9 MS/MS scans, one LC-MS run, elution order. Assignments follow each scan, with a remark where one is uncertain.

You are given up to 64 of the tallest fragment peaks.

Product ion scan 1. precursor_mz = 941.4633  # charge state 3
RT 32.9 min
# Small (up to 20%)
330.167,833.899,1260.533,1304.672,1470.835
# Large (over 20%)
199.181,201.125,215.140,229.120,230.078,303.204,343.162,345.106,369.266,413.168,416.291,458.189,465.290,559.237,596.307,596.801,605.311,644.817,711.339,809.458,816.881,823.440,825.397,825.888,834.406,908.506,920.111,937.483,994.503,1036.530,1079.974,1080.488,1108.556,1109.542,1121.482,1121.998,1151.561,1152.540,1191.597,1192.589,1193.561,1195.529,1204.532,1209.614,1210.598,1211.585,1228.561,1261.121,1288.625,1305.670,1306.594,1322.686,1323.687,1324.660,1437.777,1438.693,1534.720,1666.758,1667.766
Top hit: LVRPEVDVM[Oxidation]C[Carbamidomethyl]TAFHDNEETFLK[Formyl]K
Posterior probability: 30%
Runners-up: LVRPEVDVM[Oxidation]C[Carbamidomethyl]TAFHDNEETFLKK[Formyl] (10%)
Assigned peaks (best match):
mz,ion
303.204,y2
369.266,b3
416.291,y3
644.817,y10^2
809.458,b7
908.506,b8
1036.530,y8
1079.974,b18^2
1121.482,b19-H2O^2
1121.998,b19-NH3^2
1151.561,y9
1195.529,b20-NH3^2
1288.625,y10
1323.687,b12-CH4SO
1534.720,b13

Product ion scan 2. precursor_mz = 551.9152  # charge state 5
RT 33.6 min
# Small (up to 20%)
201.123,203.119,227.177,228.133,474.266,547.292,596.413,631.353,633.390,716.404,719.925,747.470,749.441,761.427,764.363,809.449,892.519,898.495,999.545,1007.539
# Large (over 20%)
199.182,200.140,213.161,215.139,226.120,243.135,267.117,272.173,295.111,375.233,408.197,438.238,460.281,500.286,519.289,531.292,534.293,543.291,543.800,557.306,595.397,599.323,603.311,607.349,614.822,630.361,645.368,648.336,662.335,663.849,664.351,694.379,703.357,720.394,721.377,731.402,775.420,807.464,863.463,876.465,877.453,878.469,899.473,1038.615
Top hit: VKPIRPIGIFSGYVDNPDK[Methyl]TAANIR
Posterior probability: 30%
Runners-up: VKPIRPIGIFSGYVDNPD[Methyl]KTAANIR (10%)
Assigned peaks (best match):
mz,ion
500.286,y9^2
557.306,y10^2
614.822,y11^2
633.390,b12^2
645.368,y6
664.351,y12^2
721.377,y20^3
999.545,y9

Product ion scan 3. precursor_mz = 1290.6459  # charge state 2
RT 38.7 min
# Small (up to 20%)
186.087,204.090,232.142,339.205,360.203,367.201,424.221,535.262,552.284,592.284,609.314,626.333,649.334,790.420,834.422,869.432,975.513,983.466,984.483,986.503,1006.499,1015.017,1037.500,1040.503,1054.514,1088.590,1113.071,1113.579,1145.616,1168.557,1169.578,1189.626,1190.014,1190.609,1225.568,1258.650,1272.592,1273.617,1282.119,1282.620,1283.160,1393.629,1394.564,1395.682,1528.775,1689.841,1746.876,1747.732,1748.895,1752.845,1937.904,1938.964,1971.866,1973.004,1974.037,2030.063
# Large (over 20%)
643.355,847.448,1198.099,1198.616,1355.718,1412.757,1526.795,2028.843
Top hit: GQP[Oxidation]GPVGPQGYNGPP[Oxidation]GLQGFP[Oxidation]GLQGR
Posterior probability: 75%
Assigned peaks:
mz,ion
186.087,b2
232.142,y2
360.203,y3
367.201,internal P[Oxidation]GPV
424.221,internal P[Oxidation]GPVG
535.262,b6-NH3
552.284,b6
592.284,b7-NH3
609.314,b7
626.333,y6-NH3
643.355,y6
790.420,y7
834.422,b9
847.448,y8
975.513,y9
986.503,y19^2
1006.499,y20-NH3^2
1015.017,y20^2
1054.514,b11
1088.590,y10
1113.071,y22^2
1113.579,y22^2+i
1145.616,y11
1168.557,b12
1198.099,y24^2
1225.568,b13
1258.650,y12
1282.119,p-NH3^2
1282.620,p-NH3^2+i
1355.718,y13
1395.682,y14-NH3
1412.757,y14
1526.795,y15
1689.841,y16
1746.876,y17
1937.904,b20

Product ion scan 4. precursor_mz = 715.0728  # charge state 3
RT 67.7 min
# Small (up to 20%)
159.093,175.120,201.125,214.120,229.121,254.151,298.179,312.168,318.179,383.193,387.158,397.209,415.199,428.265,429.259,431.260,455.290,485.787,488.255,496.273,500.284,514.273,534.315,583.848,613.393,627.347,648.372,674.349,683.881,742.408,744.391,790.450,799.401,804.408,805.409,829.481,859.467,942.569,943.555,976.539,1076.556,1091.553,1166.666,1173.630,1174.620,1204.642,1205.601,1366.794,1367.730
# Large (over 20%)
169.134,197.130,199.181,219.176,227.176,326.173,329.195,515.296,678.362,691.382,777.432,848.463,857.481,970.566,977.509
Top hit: DLEK[Methyl]PFLLPVEAVYSVPGR
Posterior probability: 55%
Runners-up: DLE[Methyl]KPFLLPVEAVYSVPGR (20%); D[Methyl]LEKPFLLPVEAVYSVPGR (10%)
Protein: Elongation factor Tu, mitochondrial (TUFM, P49411)
Assigned peaks (best match):
mz,ion
169.134,internal PV-CO
175.120,y1
197.130,internal PV
199.181,internal LL-CO
201.125,a2
227.176,internal LL
229.121,b2
254.151,internal VPG
312.168,y3-NH3
326.173,internal PVE
329.195,y3
397.209,internal PVEA
428.265,y4
485.787,b8^2
515.296,y5
534.315,b9^2
583.848,b10^2
648.372,b11^2
678.362,y6
683.881,b12^2
744.391,b6
777.432,y7
829.481,a7
848.463,y8
857.481,b7
942.569,a8
970.566,b8
976.539,b18-NH3^2
977.509,y9
1173.630,y11

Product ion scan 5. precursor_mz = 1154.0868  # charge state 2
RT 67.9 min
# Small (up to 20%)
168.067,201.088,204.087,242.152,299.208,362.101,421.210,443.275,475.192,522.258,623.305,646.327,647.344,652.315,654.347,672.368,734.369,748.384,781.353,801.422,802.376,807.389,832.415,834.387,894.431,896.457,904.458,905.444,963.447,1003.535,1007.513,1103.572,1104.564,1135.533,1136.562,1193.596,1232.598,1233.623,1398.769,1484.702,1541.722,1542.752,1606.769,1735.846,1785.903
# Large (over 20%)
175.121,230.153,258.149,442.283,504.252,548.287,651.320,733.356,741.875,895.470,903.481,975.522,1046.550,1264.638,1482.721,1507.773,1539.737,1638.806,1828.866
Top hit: [Carbamidomethyl]-TVYTFVGPPEC[Carbamidomethyl]VVEGALNAAR
Posterior probability: 35%
Assigned peaks:
mz,ion
175.121,y1
230.153,a2
242.152,internal GAL
258.149,b2
421.210,b3
504.252,b4-H2O
522.258,b4
651.320,b5-H2O
672.368,y7
733.356,y14-NH3^2
741.875,y14^2
801.422,y8
807.389,b7-H2O
904.458,b8-H2O
1482.721,y14
1539.737,y15
1638.806,y16
1785.903,y17

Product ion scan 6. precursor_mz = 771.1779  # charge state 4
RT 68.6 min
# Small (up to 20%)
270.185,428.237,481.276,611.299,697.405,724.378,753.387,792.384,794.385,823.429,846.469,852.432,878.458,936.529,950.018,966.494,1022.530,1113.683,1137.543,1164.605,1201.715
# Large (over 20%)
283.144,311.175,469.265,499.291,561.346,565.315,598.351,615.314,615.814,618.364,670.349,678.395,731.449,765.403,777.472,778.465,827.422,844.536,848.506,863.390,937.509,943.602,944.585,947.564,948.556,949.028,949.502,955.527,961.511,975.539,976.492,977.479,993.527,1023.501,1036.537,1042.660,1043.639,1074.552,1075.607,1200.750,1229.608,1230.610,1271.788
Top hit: LLSHC[Carbamidomethyl]LLVTLAAH[Carbamidomethyl]LPAEFTPAVHASLDK
Posterior probability: 30%
Assigned peaks:
mz,ion
469.265,y9^2
611.299,b5
670.349,y6
724.378,b6
823.429,y8-NH3
936.529,b8
937.509,y9
949.028,b17^2
966.494,y18^2

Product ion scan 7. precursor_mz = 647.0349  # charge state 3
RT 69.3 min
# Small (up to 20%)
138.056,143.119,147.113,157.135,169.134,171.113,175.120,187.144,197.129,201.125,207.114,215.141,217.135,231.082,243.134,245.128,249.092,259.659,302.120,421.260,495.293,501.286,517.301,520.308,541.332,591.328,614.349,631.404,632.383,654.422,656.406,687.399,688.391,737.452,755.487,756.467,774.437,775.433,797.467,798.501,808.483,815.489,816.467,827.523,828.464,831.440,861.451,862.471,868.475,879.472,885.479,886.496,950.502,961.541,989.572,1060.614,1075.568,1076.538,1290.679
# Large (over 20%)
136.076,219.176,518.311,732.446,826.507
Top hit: GLVEK[Methyl]LTAYAM[Oxidation]TIPFVR
Posterior probability: 60%
Runners-up: GLVE[Methyl]KLTAYAM[Oxidation]TIPFVR (25%)
Protein: Trifunctional enzyme subunit alpha, mitochondrial (HADHA, P40939)
Assigned peaks (best match):
mz,ion
136.076,immonium Y
143.119,a2
171.113,b2
175.120,y1
187.144,internal LT-CO
197.129,internal LT-H2O
215.141,internal LT
217.135,internal PF-CO
231.082,internal M[Oxidation]T-H2O
245.128,internal PF
249.092,internal M[Oxidation]T
259.659,y4^2
421.260,y3
495.293,b9^2
501.286,y4-NH3
518.311,y4
541.332,b5
631.404,y5
654.422,b6
732.446,y6
737.452,b7-H2O
808.483,b8-H2O
826.507,b8
861.451,y7-H2O
879.472,y7
950.502,y8
989.572,b9
1060.614,b10
1290.679,b12-H2O

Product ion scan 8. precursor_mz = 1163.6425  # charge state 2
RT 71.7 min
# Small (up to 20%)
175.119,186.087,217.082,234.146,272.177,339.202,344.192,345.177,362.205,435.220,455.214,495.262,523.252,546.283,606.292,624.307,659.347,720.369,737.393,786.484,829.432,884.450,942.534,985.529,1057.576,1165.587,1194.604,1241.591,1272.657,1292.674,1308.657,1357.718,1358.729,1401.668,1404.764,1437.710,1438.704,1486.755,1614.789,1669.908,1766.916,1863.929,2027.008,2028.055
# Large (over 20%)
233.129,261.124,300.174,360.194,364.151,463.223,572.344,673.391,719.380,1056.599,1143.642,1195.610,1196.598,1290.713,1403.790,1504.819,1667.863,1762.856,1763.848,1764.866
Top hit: IWPYVYTLFSNK[Formyl]ITPIQSK
Posterior probability: 90%
Formula: C113H168N24O29 | Protein: Adenylate kinase 4, mitochondrial (AK4, P27144)
Assigned peaks:
mz,ion
234.146,y2
272.177,a2
300.174,b2
339.202,internal PIQ
344.192,y3-H2O
345.177,y3-NH3
360.194,internal PYV
362.205,y3
572.344,y5
624.307,internal PYVYT
659.347,b5
673.391,y6
737.393,internal PYVYTL
786.484,y7
1056.599,y9
1143.642,y10
1290.713,y11
1403.790,y12
1504.819,y13

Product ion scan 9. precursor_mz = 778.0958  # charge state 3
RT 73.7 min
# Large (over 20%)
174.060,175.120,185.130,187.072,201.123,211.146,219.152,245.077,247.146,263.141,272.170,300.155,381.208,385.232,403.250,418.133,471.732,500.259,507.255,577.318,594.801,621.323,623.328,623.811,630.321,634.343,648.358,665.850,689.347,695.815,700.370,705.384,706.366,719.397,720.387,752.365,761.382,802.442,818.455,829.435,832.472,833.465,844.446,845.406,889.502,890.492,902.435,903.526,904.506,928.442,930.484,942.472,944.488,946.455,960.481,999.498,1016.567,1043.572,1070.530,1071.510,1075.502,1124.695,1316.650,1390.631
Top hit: unknown

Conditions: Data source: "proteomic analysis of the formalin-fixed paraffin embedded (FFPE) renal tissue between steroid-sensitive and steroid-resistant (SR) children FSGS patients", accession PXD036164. This sample is of Homo sapiens origin. Sample details: material: kidney biopsy, formalin-fixed paraffin-embedded; clinical group: focal segmental glomerulosclerosis (children). Digest: trypsin. These are HCD spectra acquired on Q Exactive HF.